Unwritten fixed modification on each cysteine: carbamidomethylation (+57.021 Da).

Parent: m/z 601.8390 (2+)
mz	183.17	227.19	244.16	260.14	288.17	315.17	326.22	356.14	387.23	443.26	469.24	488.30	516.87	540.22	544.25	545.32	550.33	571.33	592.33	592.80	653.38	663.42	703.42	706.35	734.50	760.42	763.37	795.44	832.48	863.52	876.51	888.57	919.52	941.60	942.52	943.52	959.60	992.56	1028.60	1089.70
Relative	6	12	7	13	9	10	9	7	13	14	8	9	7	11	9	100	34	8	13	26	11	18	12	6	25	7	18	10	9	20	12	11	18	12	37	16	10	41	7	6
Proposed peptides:
1) LPEEALYVIR - 99%
Molecular formula: C56H91N13O16 | Error: -6.0 ppm | Share of listed intensity explained: 53% | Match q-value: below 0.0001 | Protein match: Inositol oxygenase (AB1Y20_004057, A0AB34J9G8) | Position in protein: 525-534 | Neutral mass: 1201.663 Da | Residues whose order the peaks leave open: none
Matched peaks:
- 183.17: a2
- 288.17: y2
- 387.23: y3
- 469.24: b4
- 540.22: b5
- 545.32: y9++
- 550.33: y4
- 592.80: prec-H2O++
- 653.38: b6
- 663.42: y5
- 734.50: y6
- 863.52: y7
- 992.56: y8
- 1028.60: b9
- 1089.70: y9

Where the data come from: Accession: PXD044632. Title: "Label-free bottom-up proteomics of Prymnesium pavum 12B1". Organism of origin: Prymnesium parvum. Digestion protease: trypsin. Fragmentation was carried out by CID, with Orbitrap Fusion as the instrument. Fragment m/z values are accurate only to about 0.5.